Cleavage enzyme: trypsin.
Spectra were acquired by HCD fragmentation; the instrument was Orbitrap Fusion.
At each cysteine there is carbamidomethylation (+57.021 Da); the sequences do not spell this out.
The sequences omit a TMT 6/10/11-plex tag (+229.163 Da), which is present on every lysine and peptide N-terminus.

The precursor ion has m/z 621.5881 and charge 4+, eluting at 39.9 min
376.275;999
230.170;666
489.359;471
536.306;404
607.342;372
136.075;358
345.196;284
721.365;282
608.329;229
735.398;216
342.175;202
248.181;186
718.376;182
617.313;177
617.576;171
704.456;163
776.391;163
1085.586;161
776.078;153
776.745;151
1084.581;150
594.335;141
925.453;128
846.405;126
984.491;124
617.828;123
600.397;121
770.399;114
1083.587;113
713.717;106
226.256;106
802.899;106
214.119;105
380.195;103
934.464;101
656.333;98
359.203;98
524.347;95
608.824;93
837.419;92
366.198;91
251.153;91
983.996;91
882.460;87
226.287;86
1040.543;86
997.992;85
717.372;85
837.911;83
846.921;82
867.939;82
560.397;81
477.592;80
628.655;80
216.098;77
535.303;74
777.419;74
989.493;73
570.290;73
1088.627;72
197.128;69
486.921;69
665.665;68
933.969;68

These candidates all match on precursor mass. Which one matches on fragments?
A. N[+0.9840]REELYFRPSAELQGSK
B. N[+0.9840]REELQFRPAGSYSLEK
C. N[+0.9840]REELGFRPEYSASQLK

Answer: C, N[+0.9840]REELGFRPEYSASQLK.

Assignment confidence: high
Matched peaks:
Y immonium: 136.075
int(SQ): 216.098
whole tag: 230.170
b2++: 251.153
b1: 345.196
y1: 376.275
b4++: 380.195
b10+++: 486.921
y2: 489.359
b12+++: 570.290
y3-NH3: 600.397
b8-NH3++: 608.329
y9-NH3++: 617.828
b15+++: 665.665
y4: 704.456
y16+++: 713.717
b10-NH3++: 721.365
b11-NH3++: 802.899
b12-NH3++: 846.405
b14-NH3++: 925.453
b14++: 933.969
b14++ M+1: 934.464
b15-NH3++: 989.493
b15++: 997.992